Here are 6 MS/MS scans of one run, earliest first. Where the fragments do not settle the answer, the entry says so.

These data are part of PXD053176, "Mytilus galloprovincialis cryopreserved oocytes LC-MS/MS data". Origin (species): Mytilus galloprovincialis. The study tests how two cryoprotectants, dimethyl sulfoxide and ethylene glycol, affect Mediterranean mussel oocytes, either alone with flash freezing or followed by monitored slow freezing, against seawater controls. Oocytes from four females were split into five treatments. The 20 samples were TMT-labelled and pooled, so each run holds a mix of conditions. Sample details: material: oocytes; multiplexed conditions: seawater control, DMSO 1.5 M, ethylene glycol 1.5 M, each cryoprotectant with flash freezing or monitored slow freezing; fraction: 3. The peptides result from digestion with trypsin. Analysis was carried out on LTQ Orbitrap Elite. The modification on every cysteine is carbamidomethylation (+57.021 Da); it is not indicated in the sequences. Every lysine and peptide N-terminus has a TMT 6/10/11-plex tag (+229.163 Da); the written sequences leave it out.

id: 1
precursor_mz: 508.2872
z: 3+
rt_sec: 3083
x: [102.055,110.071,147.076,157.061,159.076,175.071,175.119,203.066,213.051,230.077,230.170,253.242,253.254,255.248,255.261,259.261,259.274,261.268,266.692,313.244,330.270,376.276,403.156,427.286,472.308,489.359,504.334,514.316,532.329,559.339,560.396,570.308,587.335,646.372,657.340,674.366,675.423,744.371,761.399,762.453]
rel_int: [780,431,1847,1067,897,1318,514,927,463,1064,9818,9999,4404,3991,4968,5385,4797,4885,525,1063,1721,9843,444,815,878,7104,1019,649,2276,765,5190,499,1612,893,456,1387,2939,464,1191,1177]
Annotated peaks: none
Candidates, best first: no peptide assigned

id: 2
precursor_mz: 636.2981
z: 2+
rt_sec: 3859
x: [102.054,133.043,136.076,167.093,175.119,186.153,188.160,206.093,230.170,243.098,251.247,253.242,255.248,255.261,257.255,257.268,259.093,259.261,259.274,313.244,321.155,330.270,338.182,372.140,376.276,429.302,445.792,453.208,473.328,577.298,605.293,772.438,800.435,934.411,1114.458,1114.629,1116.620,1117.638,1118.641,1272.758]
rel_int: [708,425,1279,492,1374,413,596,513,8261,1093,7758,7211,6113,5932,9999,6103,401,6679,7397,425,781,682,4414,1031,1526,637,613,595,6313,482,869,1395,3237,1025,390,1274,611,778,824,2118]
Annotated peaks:
- 175.119: y(1)+
- 338.182: y(2)+
- 453.208: y(3)+
- 934.411: b(6)+
- 321.155: y(2)-NH3+
- 136.076: Y immonium
- 230.170: tag ion
Candidates, best first: {"NSSWDDYR": "55%"}

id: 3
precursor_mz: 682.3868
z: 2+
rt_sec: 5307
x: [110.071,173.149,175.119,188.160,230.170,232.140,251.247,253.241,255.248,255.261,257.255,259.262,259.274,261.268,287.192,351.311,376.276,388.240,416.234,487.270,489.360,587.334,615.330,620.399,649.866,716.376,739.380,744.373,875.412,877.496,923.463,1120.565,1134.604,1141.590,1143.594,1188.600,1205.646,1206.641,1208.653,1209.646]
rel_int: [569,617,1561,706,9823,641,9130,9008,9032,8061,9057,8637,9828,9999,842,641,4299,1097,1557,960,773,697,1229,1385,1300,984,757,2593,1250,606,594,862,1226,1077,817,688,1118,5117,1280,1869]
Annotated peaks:
- 376.276: y(1)+
- 489.360: y(2)+
- 620.399: y(3)+
- 877.496: y(5)+
- 287.192: b(1)+
- 416.234: b(2)+
- 487.270: b(3)+
- 615.330: b(4)+
- 744.373: b(5)+
- 875.412: b(6)+
- 388.240: a(2)+
- 587.334: a(4)+
- 716.376: a(5)+
- 230.170: tag ion
Candidates, best first: {"GEAQEMLK": "90%"}
Modified residues: only the fixed ones | Calculated mass: 1362.7583 Da | Precursor mass error: +0.6 ppm | Backbone bonds with an ion: 7 of 7

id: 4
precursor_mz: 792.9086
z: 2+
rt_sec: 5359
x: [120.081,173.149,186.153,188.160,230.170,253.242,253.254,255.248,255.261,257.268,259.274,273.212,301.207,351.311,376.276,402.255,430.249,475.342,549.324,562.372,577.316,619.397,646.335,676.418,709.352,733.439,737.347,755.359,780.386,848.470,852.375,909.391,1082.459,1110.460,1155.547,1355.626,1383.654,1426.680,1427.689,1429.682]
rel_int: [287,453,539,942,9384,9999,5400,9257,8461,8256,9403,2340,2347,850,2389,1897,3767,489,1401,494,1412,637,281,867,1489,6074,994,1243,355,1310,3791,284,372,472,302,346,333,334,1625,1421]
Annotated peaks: none
Candidates, best first: no confident match

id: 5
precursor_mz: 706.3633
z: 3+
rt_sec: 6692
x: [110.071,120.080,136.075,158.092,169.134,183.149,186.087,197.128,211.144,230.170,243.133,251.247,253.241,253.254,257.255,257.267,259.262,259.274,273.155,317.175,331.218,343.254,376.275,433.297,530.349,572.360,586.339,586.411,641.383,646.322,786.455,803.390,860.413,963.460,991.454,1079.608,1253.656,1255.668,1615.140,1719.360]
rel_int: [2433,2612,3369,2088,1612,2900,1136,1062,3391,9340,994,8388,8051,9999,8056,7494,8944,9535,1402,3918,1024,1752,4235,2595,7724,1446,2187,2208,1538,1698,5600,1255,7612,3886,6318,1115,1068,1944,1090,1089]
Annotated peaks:
- 376.275: y(1)+
- 433.297: y(2)+
- 530.349: y(3)+
- 343.254: b(1)+
- 586.339: b(3)+
- 803.390: b(5)+
- 860.413: b(6)+
- 991.454: b(7)+
- 641.383: y(4)-NH3+
- 963.460: a(7)+
- 230.170: tag ion
Candidates, best first: {"IQDCGGMPLEEQPGK": "99%"}
Modified residues: only the fixed ones | Calculated mass: 2116.0699 Da | Precursor mass error: -0.8 ppm | Backbone bonds with an ion: 8 of 14

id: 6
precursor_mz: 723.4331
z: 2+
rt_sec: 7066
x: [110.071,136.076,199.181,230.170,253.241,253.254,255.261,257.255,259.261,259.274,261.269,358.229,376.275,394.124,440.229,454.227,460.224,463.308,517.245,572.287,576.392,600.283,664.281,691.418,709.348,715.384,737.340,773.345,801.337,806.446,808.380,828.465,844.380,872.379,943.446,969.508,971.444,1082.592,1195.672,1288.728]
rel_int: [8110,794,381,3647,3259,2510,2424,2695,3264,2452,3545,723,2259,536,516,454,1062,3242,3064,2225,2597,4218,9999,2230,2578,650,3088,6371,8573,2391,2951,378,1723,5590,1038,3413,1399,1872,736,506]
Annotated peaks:
- 376.275: y(1)+
- 358.229: b(1)+
- 715.384: b(4)+
- 828.465: b(5)+
- 230.170: tag ion
Candidates, best first: {"QIEDLEIK": "60%"}